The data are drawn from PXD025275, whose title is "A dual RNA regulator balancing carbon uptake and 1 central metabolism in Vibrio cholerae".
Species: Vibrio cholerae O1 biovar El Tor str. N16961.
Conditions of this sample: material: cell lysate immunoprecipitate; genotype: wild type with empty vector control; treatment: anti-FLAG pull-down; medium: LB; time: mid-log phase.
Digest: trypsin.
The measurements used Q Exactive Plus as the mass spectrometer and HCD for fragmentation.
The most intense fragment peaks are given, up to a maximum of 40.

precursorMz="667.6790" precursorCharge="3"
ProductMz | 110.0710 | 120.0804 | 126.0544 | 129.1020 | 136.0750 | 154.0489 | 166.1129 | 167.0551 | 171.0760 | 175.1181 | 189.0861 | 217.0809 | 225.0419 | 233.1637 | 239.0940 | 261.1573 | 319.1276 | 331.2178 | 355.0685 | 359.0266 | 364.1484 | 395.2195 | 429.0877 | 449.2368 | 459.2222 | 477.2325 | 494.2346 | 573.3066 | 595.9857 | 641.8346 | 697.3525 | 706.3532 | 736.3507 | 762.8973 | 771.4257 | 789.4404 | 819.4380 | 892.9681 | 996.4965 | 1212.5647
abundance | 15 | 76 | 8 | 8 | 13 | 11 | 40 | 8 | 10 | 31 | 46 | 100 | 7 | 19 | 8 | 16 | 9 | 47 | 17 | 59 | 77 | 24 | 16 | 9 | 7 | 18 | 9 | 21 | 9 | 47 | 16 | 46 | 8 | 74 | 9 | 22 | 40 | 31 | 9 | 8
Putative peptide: SEFLLEHGAIDMIVDRR (confidence 85%) / SEFLLEHGALDMIVDRR (confidence 15%)
Leucine and isoleucine cannot be told apart here.
Formula: C87H141N25O27S | Calculated monoisotopic mass: 2000.0149 Da | Precursor error: +0.1 ppm | Order not shown by the fragments: S1-E2, G8-D11, M12-D15
Assignments for the first candidate:
* 110.07 = immonium H
* 120.08 = immonium F
* 166.11 = y2^2+
* 175.12 = y1
* 189.09 = a2
* 217.08 = b2
* 233.16 = internal FL-28
* 261.16 = internal FL
* 331.22 = y2
* 364.15 = b3
* 395.22 = y6^2+
* 449.24 = a4
* 459.22 = b4-18
* 477.23 = b4
* 573.31 = y10^2+
* 641.83 = y11^2+
* 697.35 = y12-18^2+
* 706.35 = y12^2+
* 762.90 = y13^2+
* 771.43 = y6-18
* 789.44 = y6
* 819.44 = y14^2+
* 892.97 = y15^2+